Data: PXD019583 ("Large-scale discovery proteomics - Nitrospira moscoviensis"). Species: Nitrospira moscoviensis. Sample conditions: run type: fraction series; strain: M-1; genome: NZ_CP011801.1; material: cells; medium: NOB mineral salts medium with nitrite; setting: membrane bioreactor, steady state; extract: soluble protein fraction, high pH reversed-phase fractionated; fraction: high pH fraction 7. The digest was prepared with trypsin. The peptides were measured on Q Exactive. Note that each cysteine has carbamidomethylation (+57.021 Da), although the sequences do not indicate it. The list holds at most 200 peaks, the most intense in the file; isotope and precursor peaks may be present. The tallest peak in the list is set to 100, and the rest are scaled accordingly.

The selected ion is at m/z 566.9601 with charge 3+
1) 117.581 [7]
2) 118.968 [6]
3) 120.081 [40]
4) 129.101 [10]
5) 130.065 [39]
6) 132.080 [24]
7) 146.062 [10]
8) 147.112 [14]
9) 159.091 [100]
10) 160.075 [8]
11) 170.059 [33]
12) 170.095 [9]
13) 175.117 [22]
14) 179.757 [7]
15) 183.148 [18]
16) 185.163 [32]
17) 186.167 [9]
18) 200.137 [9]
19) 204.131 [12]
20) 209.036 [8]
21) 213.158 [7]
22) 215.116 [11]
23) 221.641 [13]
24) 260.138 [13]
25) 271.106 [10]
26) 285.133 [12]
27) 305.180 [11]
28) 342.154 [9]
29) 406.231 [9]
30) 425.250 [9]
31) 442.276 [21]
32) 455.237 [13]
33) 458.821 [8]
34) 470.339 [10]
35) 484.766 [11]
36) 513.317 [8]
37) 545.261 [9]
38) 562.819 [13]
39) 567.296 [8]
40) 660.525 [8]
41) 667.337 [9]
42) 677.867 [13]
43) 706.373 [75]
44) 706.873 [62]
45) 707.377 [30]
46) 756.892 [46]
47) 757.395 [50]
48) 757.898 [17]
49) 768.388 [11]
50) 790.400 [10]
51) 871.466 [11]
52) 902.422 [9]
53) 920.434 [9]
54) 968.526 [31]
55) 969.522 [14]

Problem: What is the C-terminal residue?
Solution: R = arginine.

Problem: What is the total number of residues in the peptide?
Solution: Number of residues: 16.

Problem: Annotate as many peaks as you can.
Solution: 175.117: y1 | 442.276: y4 | 221.641: y4++ | 513.317: y5 | 871.466: y9 | 968.526: y10 | 484.766: y10++ | 562.819: y11++ | 677.867: y13++ | 706.373: y14++ | 756.892: y15++ | 215.116: y2-NH3 | 425.250: y4-NH3 | 757.395: y8-NH3 | 260.138: a2 | 120.081: F immonium | 159.091: W immonium | 706.873: y14++ 13C | 707.377: y14++ 13C2 | 969.522: y10 13C

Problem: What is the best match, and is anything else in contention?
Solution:
- WTGTERPPGGFAPLGR (0.99)

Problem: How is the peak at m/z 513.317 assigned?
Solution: The peak at m/z 513.317 is y5: the last 5 residues (APLGR), charge 1+.